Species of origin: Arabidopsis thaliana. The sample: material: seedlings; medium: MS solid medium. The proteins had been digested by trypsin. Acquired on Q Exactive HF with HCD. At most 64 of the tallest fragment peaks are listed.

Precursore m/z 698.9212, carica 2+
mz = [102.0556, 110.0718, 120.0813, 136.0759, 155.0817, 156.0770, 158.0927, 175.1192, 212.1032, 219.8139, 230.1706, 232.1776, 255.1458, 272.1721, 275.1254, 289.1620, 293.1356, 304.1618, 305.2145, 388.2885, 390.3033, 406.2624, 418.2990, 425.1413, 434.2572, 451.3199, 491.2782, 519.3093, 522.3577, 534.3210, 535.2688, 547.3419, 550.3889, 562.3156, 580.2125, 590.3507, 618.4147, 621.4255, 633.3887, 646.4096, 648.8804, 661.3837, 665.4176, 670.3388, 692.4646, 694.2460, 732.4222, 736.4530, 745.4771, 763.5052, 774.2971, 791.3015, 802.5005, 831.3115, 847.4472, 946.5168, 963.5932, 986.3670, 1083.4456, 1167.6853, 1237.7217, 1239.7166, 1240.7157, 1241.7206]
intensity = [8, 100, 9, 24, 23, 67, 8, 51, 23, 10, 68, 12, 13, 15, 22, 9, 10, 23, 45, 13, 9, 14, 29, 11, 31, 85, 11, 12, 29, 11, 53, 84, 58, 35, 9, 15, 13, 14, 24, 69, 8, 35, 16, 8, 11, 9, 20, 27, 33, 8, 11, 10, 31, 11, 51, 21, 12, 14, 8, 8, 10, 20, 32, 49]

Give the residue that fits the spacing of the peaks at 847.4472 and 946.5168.
Taking the difference yields 99.0696, in agreement with valine (V), residue mass 99.0684.

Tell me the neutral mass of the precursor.
Multiplying (m/z − 1.00728) by 2 gives a neutral mass of 1395.828 Da.

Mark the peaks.
102.0556 [immonium E], 305.2145 [intact tag], 406.2624 [a1], 434.2572 [b1], 451.3199 [y1], 491.2782 [b2], 534.3210 [a3], 550.3889 [y2], 562.3156 [b3], 633.3887 [a4], 661.3837 [b4], 665.4176 [y3], 732.4222 [b5], 736.4530 [y4], 847.4472 [b6], 946.5168 [b7]

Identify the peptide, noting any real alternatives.
[+304.2071]-EGAVADVK[+304.2071] (0.99)
Likely interfering peptide: [+304.2071]-LEVVGPGGPPDGHGDDHH (3+), giving 156.0770 [y1], 293.1356 [y2], 547.3419 [b2], 580.2125 [y5], 646.4096 [b3], 745.4771 [b4], 774.2971 [y7], 802.5005 [b5], 986.3670 [y9]